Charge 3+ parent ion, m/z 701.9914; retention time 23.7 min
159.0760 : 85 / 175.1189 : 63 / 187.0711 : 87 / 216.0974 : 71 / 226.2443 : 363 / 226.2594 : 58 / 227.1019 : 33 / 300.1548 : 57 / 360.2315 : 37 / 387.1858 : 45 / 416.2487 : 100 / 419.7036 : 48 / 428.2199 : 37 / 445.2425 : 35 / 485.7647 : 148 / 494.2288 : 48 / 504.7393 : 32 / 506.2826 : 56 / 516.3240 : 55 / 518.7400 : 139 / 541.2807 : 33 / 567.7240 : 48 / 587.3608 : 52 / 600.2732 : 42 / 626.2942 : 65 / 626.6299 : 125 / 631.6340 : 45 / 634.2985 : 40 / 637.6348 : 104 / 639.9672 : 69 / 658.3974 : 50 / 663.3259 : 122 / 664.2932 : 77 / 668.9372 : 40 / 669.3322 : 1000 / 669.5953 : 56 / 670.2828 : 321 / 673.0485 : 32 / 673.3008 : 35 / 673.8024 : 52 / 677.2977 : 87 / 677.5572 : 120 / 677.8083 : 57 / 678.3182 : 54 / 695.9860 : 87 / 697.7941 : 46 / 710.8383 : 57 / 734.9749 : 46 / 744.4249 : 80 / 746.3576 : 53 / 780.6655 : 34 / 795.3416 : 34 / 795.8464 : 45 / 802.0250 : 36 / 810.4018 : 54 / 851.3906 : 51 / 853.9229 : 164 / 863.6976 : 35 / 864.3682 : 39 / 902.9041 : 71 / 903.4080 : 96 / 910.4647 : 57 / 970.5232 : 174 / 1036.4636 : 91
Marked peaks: 416.25: y4, 744.42: y7 +AEK, 970.52: y9 +PE, 485.76: y9++, 795.34: y14++, 902.90: y16++ +SK, 639.97: y17+++ +I, 187.07: b2 +DA, 300.15: b3 +I, 387.19: b4 +S, 419.70: b8++, 567.72: b10++ +S[Phospho]E, 541.28: y10-H2O++, 710.84: y13-H3PO4++, 746.36: y14-H3PO4++, 810.40: y15-H3PO4++, 853.92: y16-H3PO4++, 910.46: y17-H3PO4++, 1036.46: b10-H3PO4, 518.74: b10-H3PO4++, 159.08: a2, 669.33: p-H3PO4+++, 695.99: p-H2O+++, 227.10: int. EP, 795.85: y14++ isotope, 903.41: y16++ isotope
Proposed peptide: DAISKAHDS[Phospho]EPEAEKPTAK
Estimated confidence: confident
Mods: phosphorylation on S9; Molecular formula: C85H139N24O36P; Calculated monoisotopic mass: 2102.9521 Da; Explained intensity: 52%; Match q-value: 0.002; Neutral mass: 2102.952 Da

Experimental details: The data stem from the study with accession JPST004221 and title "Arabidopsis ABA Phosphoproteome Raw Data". Sampled organism(s): Arabidopsis thaliana. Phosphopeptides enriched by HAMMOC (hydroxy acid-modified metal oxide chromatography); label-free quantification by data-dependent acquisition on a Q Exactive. Recorded for this sample: strain: Col-0; genotype: wild type; material: root; treatment: abscisic acid (ABA); dose: 50 µM; time: 0 min; extract: phosphopeptide enrichment (HAMMOC). The protease used was trypsin. For these measurements the instrument was Q Exactive and fragmentation was done by HCD.